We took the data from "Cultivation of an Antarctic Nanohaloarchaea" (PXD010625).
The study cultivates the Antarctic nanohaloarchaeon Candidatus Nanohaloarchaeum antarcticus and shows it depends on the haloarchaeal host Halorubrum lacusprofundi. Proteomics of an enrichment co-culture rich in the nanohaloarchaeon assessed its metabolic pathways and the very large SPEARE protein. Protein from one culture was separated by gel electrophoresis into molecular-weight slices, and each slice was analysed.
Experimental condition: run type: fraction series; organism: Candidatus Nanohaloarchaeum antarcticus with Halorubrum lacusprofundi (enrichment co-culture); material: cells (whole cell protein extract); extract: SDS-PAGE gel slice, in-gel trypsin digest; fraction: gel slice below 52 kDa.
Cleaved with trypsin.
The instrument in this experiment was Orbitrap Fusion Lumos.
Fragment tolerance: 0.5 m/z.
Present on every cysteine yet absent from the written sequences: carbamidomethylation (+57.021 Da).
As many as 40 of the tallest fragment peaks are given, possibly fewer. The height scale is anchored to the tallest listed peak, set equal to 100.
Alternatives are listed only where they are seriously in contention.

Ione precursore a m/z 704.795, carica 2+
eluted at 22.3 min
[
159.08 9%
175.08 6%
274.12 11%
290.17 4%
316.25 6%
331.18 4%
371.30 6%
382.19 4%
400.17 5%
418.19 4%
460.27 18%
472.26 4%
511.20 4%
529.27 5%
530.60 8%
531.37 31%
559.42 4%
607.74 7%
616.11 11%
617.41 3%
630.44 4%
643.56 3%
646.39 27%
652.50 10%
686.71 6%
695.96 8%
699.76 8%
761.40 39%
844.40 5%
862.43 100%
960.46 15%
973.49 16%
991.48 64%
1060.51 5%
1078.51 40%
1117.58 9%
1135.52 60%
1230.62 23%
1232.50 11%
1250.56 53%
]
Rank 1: SADGSETDDAGLDR
Probability: 99%
Modifications: none
Measured neutral mass: 1407.575 Da
Stretches of unproven order: S1-A2, G11-L12
Fragment assignments: 175.08 y1+ +R; 290.17 y2+ +D; 460.27 y4+ +GL; 531.37 y5+ +A; 646.39 y6+ +D; 761.40 y7+ +D; 862.43 y8+ +T; 991.48 y9+ +E; 1078.51 y10+ +S; 1135.52 y11+ +G; 1250.56 y12+ +D; 159.08 b2+ +SA; 274.12 b3+ +D; 331.18 b4+ +G; 418.19 b5+ +S; 844.40 y8-H2O+; 973.49 y9-H2O+; 1060.51 y10-H2O+; 1117.58 y11-H2O+; 559.42 y11-H2O++; 1232.50 y12-H2O+; 652.50 y13-H2O++; 400.17 b5-H2O+; 529.27 b6-H2O+; 695.96 prec-H2O++